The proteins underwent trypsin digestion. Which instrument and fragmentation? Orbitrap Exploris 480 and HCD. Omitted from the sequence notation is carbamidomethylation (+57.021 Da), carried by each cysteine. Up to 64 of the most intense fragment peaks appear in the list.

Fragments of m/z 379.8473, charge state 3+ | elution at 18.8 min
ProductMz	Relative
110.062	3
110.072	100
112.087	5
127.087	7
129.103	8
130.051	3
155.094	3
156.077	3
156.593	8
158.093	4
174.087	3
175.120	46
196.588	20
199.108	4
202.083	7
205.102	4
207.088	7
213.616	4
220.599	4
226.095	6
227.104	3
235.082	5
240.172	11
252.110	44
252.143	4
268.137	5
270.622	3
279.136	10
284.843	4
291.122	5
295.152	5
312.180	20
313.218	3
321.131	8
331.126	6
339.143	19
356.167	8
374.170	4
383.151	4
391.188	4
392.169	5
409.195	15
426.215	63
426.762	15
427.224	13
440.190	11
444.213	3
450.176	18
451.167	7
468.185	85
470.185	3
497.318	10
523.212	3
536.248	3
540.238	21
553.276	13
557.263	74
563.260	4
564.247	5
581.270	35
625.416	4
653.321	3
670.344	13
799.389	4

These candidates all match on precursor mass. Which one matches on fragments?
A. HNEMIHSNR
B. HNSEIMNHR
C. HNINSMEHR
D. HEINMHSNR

Candidate B: HNSEIMNHR. The b and y ion matches total 2 for A, 12 for B, 4 for C and 1 for D.

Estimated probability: 0.99
Interpreted peaks: 175.120 = y1 +R, 312.180 = y2 +H, 156.593 = y2^2, 213.616 = y3^2 +N, 557.263 = y4 +M, 279.136 = y4^2, 670.344 = y5 +I, 799.389 = y6 +E, 252.110 = b2 +HN, 339.143 = b3 +S, 468.185 = b4 +E, 581.270 = b5 +I, 158.093 = y1-NH3, 295.152 = y2-NH3, 409.195 = y3-NH3, 205.102 = y3-NH3^2, 540.238 = y4-NH3, 270.622 = y4-NH3^2, 653.321 = y5-NH3, 391.188 = y6-H2O^2, 235.082 = b2-NH3, 321.131 = b3-H2O, 450.176 = b4-H2O, 563.260 = b5-H2O, 564.247 = b5-NH3, 440.190 = a4, 553.276 = a5, 374.170 = precursor-NH3^3, 174.087 = int. NS-CO, 202.083 = int. NS, 331.126 = int. NSE, 383.151 = int. MNH, 444.213 = int. NSEI, 110.072 = immonium H, 112.087 = immonium R-NH3